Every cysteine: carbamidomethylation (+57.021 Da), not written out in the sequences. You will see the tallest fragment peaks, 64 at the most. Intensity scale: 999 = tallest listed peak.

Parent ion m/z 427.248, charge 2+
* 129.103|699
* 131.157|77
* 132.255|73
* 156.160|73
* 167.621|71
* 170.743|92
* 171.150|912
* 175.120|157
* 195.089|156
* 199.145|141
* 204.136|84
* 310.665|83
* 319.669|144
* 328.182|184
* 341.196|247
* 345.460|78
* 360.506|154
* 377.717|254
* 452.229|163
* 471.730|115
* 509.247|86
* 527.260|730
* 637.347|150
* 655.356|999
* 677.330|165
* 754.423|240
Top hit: VVKGEHGK
Reliability: high
Monoisotopic mass: 852.4818 Da
Intensity explained: 82%
Cleavages seen: 5 of 7
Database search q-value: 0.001
Protein match: 60S ribosomal protein L23a (LOC113507000, A0A7E5WZK0)
Species: Trichoplusia ni
Ions assigned: 129.10 = y1-18, 171.15 = a2, 195.09 = int HG, 199.15 = b2, 204.14 = y2, 319.67 = y6-17^2, 328.18 = y6^2, 341.20 = y3, 377.72 = y7^2, 452.23 = y4-18, 509.25 = y5-18, 527.26 = y5, 637.35 = y6-18, 655.36 = y6, 754.42 = y7

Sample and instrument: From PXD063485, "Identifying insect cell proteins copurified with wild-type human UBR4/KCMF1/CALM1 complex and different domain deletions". Organism: Trichoplusia ni. enzyme=trypsin. Spectra were acquired by HCD fragmentation; the instrument was Orbitrap Exploris 480.